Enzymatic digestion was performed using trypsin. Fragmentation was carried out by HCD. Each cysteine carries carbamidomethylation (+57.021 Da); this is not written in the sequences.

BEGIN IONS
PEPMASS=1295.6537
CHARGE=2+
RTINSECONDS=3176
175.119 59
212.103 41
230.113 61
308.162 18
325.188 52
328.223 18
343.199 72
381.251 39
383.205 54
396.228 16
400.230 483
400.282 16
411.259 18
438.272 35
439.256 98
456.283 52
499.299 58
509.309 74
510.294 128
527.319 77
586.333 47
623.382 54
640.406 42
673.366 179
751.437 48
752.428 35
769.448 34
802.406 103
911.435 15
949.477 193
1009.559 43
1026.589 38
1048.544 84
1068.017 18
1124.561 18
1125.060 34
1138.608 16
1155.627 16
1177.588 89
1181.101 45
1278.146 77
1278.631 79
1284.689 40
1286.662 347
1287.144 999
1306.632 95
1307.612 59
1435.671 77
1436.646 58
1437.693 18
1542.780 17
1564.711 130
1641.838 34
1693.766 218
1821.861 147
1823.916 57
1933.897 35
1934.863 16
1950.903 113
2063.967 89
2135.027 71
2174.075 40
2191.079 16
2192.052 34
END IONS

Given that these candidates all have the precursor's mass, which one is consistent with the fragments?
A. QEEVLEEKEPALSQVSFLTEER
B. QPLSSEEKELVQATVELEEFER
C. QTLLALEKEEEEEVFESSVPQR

It is C, QTLLALEKEEEEEVFESSVPQR.

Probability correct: 99%
Fragment assignments:
prec-NH3++	1287.144
y3	400.230
prec-H2O++	1286.662
y14	1693.766
y8	949.477
y6	673.366
y15	1821.861
y13	1564.711
b5-NH3	510.294
y16	1950.903
y7	802.406
b4-NH3	439.256
y11	1306.632
y10	1177.588
y17	2063.967
y9	1048.544
y12	1435.671
b5	527.319
b5-H2O	509.309
b3	343.199
y18	2135.027
b2	230.113
y1	175.119
y4	499.299
b6-NH3	623.382
y3-NH3	383.205
b3-H2O	325.188
b4	456.283
b7-H2O	751.437
y5	586.333
y20++	1181.101
b9-NH3	1009.559
b6	640.406
b2-H2O	212.103
b11	1284.689
b19-NH3	2174.075
b9	1026.589
y16-NH3	1933.897
b7-NH3	752.428
b4-H2O	438.272
y19++ iso1	1125.060
b14	1641.838
b7	769.448
int(TLL)	328.223
y19++	1124.561
y18++	1068.017
b13	1542.780
b10-NH3	1138.608
b19	2191.079
b10	1155.627
y15++	911.435